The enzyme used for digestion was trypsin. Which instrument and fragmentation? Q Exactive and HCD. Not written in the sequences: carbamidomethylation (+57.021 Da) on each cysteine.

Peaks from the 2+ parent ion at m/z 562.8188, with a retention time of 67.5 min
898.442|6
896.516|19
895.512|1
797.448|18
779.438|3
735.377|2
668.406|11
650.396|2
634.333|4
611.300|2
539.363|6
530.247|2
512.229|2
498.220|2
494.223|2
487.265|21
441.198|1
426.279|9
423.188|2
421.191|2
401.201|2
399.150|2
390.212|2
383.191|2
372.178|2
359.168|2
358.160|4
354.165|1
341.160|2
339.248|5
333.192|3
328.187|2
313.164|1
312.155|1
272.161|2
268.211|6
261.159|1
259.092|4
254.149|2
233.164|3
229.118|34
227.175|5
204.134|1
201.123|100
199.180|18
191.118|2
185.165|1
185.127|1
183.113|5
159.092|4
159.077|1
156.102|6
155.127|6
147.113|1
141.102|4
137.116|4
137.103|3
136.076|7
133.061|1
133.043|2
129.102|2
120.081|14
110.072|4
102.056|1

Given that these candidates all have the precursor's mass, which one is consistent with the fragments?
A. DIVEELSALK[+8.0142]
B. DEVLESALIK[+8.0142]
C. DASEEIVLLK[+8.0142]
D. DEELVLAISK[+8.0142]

A, namely DIVEELSALK[+8.0142].

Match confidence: near certain, 99%
Fragment matches:
102.056,imm E
137.116,y1-H2O
155.127,y1
159.077,int. SA
185.127,int. AL
201.123,a2
229.118,b2
254.149,int. LSA-H2O
259.092,int. EE
268.211,y2
272.161,int. LSA
328.187,b3
339.248,y3
354.165,int. EEL-H2O
358.160,int. VEE
372.178,int. EEL
401.201,int. ELSA
426.279,y4
539.363,y5
650.396,y6-H2O
668.406,y6
779.438,y7-H2O
797.448,y7
896.516,y8